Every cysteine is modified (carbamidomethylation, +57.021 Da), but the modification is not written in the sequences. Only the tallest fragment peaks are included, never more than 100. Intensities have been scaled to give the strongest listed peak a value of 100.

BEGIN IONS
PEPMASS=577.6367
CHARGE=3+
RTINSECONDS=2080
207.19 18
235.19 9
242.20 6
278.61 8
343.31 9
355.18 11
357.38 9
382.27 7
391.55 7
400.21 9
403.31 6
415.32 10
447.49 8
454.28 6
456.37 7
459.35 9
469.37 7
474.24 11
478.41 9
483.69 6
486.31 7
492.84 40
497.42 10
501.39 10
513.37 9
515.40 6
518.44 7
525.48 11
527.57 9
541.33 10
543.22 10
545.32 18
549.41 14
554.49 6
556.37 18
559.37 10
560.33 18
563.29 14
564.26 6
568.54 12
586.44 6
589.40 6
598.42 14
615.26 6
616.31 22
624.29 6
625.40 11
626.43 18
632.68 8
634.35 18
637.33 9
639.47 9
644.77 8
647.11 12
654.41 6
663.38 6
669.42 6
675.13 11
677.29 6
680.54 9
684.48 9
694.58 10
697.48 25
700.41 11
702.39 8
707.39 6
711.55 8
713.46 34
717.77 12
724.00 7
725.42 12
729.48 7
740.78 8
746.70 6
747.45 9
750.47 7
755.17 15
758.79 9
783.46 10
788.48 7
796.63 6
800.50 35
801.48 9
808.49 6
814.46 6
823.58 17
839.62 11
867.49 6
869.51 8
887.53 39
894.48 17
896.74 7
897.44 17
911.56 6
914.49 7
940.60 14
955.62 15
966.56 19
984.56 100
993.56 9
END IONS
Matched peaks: y4 (501.39); y6 (713.46); y6^2+ (357.38); y7 (800.50); y8 (887.53); y9 (984.56); y9^2+ (492.84); y14^2+ (684.48); b2 (235.19); b6 (563.29); b7 (634.35); b8 (747.45); y5-H2O (598.42); y7-NH3 (783.46); b5-H2O (474.24); b6-H2O (545.32); a2 (207.19); y10^2+ or b12-H2O^2+ (549.41); y5 or b7-H2O (616.31); b6 13C (564.26); y7 13C (801.48)
Call: SFEGAAALPSSPDQLIK
Confidence in the match: 99%
Next best: none
Modified residues: none | Bond coverage: 9 of 16 | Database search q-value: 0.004 | Measured neutral mass: 1729.888 Da | Residues the ladder does not order: S1-F2, G4-A6, P12-D13, Q14-K17

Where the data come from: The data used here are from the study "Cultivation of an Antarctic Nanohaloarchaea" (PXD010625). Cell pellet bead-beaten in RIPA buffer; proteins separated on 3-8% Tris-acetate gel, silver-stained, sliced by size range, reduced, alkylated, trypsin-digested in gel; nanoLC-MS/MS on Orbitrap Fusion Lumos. The sample: run type: fraction series; organism: Candidatus Nanohaloarchaeum antarcticus with Halorubrum lacusprofundi (enrichment co-culture); material: cells (whole cell protein extract); extract: SDS-PAGE gel slice, in-gel trypsin digest; fraction: gel slice below 52 kDa. Proteolysis was carried out with trypsin. Instrument used: Orbitrap Fusion Lumos. Expect fragment mass errors of up to 0.5 m/z.